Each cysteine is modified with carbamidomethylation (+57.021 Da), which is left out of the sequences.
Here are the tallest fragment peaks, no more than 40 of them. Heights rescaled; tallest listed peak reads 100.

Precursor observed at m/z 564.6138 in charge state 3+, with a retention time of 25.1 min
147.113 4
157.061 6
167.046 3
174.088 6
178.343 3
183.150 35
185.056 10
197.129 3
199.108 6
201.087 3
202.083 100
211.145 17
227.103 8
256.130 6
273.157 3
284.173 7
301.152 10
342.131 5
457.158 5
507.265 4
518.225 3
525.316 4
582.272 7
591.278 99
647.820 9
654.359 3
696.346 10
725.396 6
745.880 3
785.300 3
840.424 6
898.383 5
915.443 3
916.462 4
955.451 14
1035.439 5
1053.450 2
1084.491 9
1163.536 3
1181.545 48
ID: SNVPLPEDDAEQLHK - 99%
Modifications: none
Monoisotopic mass: 1690.8162 Da
Mass error: +2.0 ppm
Bond coverage: 12 of 14
Neutral mass: 1690.820 Da
Specificity: one end was not made by the enzyme
Fragment matches:
mz,ion
147.11,y1+
174.09,a2+
183.15,internal PL-CO
185.06,b2-NH3+
197.13,internal VP
199.11,internal PE-CO
201.09,internal AE
202.08,b2+
211.15,internal PL
227.10,internal PE
273.16,a3+
284.17,y2+
301.15,b3+
342.13,internal PED
457.16,internal PEDD
525.32,y4+
582.27,y10-H2O++
591.28,y10++
647.82,y11++
654.36,y5+
696.35,y12++
725.40,y6+
745.88,y13++
840.42,y7+
955.45,y8+
1084.49,y9+
1163.54,y10-H2O+
1181.55,y10+

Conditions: Sample organism: Arabidopsis thaliana. Experimental condition: material: whole seedlings; time: 11 days old. Protease used: trypsin. Setup: Orbitrap Fusion Lumos, HCD.